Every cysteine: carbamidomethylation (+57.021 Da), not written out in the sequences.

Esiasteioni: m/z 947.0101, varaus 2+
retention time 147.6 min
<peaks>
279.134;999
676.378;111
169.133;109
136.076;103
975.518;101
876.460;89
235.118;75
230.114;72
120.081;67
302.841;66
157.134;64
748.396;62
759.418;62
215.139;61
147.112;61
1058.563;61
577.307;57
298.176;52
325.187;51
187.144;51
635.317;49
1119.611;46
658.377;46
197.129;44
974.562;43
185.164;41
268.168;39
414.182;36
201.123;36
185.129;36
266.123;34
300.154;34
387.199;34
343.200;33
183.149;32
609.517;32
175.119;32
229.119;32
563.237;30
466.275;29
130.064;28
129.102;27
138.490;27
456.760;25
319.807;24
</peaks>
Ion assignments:
279.134 → y2 +PY
185.129 → b2 +AI
300.154 → b3 +D
635.317 → b6 +PHT
748.396 → b7 +L
876.460 → b8 +Q
975.518 → b9 +V
1058.563 → b10-H2O
157.134 → a2
169.133 → int. PV-CO
187.144 → int. TL-CO
197.129 → int. PV
201.123 → int. VT
215.139 → int. TL
229.119 → int. ID
230.114 → int. TQ
235.118 → int. PH
325.187 → int. QPV
343.200 → int. TLQ
577.307 → int. PHTLQ
676.378 → int. PHTLQV
136.076 → Y immonium
Possible identities:
1. AIDPHTLQVTLTQPVPY, 85%
Mods: none
Bond coverage: 7 of 16
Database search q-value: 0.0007
Protein: Oligopeptide ABC transporter, oligopeptide-binding protein (oppA2, B4EXB1)
Position in protein: 166-182
Organism: Proteus mirabilis
Measured neutral mass: 1892.006 Da
Stretches of unproven order: A1-I2, P4-T6, T10-V15, P16-Y17

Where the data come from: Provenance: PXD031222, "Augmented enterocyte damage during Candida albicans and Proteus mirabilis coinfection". Species in the dataset: Candida albicans and Proteus mirabilis HI4320. Experimental condition: strain: HI4320; medium: KBM cell culture medium; treatment: none (unconditioned medium); time: 5 h. The peptides result from digestion with trypsin. MS used: Q Exactive HF.